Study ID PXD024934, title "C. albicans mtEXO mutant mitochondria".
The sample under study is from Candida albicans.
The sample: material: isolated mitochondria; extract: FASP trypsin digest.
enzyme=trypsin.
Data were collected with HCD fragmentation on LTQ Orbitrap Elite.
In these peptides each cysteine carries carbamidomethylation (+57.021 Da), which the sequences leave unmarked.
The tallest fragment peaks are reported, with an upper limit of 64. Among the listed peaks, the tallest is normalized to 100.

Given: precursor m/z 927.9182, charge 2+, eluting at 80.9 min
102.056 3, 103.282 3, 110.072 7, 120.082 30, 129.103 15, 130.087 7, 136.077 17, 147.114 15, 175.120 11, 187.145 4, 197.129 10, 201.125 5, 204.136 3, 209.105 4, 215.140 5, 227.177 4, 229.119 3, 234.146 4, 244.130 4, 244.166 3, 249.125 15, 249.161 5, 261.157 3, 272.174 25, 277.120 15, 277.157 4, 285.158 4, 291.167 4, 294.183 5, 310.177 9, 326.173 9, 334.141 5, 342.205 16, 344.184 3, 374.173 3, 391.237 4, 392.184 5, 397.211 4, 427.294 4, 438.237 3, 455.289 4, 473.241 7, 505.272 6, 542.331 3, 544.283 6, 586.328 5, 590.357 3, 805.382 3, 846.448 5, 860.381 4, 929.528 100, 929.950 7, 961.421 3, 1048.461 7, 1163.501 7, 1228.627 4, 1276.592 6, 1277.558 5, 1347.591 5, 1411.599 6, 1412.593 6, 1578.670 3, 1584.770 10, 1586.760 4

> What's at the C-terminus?
K (lysine).

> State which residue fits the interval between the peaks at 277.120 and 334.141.
The gap is 57.021, which matches glycine (G), residue mass 57.021.

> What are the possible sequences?
- FEGSSALDSTSNDSYFK | 0.90

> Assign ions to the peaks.
147.11 -> y1; 294.18 -> y2; 544.28 -> y4; 860.38 -> y7; 961.42 -> y8; 1048.46 -> y9; 1163.50 -> y10; 1276.59 -> y11; 1347.59 -> y12; 1578.67 -> y15; 277.12 -> b2; 334.14 -> b3; 129.10 -> y1-H2O; 130.09 -> y1-NH3; 277.16 -> y2-NH3; 249.13 -> a2; 102.06 -> immonium E; 120.08 -> immonium F; 136.08 -> immonium Y

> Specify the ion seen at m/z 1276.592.
m/z 1276.592, ion y11, the last 11 residues (LDSTSNDSYFK), charge 1+.

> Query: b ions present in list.
b2 and b3.

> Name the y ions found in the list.
y1, y2, y4, y7, y8, y9, y10, y11, y12 and y15.